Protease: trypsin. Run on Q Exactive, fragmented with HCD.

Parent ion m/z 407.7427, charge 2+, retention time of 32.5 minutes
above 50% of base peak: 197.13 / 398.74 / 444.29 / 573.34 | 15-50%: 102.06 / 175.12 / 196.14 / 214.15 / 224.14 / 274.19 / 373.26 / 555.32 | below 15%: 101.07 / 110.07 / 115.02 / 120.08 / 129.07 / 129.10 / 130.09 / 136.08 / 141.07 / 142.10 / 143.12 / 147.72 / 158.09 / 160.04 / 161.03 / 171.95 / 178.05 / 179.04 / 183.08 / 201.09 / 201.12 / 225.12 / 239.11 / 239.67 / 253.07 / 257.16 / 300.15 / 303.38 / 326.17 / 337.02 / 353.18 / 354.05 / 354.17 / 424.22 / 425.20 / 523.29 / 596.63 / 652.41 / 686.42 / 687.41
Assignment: QLEAVVR (99%)
Formula: C35H63N11O11
Calculated monoisotopic mass: 813.4709 Da
Matched intensity: 70%
Cleavages seen: 6 of 6
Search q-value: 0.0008
Ion assignments:
| m/z | ion |
|---|---|
| 175.12 | y1 |
| 274.19 | y2 |
| 373.26 | y3 |
| 444.29 | y4 |
| 573.34 | y5 |
| 686.42 | y6 |
| 158.09 | y1-NH3 |
| 257.16 | y2-NH3 |
| 555.32 | y5-H2O |
| 224.14 | b2-H2O |
| 225.12 | b2-NH3 |
| 353.18 | b3-H2O |
| 354.17 | b3-NH3 |
| 424.22 | b4-H2O |
| 425.20 | b4-NH3 |
| 523.29 | b5-H2O |
| 101.07 | a1 |
| 214.15 | a2 |
| 398.74 | precursor-H2O(2+) |
| 183.08 | EA-H2O internal |
| 201.09 | EA internal |
| 300.15 | EAV internal |
| 102.06 | E immonium |